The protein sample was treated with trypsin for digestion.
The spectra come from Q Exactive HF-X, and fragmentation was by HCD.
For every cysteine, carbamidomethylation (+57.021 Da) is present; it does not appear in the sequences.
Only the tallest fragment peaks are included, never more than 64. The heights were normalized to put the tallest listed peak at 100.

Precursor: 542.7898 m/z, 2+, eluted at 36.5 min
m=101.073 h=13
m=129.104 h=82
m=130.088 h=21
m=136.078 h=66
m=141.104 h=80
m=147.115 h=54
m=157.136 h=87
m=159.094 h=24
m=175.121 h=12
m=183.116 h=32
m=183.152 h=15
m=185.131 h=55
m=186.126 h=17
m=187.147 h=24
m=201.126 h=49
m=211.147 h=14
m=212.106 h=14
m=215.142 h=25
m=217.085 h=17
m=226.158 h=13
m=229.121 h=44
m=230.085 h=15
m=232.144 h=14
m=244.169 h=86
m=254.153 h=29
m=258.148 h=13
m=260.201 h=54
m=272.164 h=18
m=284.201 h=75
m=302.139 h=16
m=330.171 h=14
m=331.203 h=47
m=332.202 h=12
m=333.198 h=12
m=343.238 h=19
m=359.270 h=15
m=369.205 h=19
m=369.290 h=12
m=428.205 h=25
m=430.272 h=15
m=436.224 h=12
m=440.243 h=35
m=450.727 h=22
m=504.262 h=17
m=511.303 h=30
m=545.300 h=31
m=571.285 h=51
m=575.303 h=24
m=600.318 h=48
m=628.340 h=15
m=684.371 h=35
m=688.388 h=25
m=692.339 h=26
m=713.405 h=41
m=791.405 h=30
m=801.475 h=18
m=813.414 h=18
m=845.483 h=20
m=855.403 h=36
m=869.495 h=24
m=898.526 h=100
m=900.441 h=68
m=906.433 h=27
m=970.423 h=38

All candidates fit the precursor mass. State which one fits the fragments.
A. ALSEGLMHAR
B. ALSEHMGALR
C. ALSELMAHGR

Answer C: ALSELMAHGR. Totals of matched b and y ions: 7 for A, 7 for B and 11 for C.

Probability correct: 99%
Annotated peaks: 157.136 [a2]; 175.121 [y1]; 185.131 [b2]; 232.144 [y2]; 244.169 [a3]; 254.153 [b3-H2O]; 272.164 [b3]; 330.171 [internal LSE]; 369.205 [y3]; 440.243 [y4]; 450.727 [y8(2+)]; 571.285 [y5]; 684.371 [y6]; 813.414 [y7]; 900.441 [y8]
Probable second peptide in the scan: IDYM[+15.9949]DVSPK, 2+, precursor 542.26. Ions: 147.115 [y1]; 229.121 [b2]; 331.203 [y3]; 430.272 [y4]; 545.300 [y5]; 692.339 [y6]; 855.403 [y7]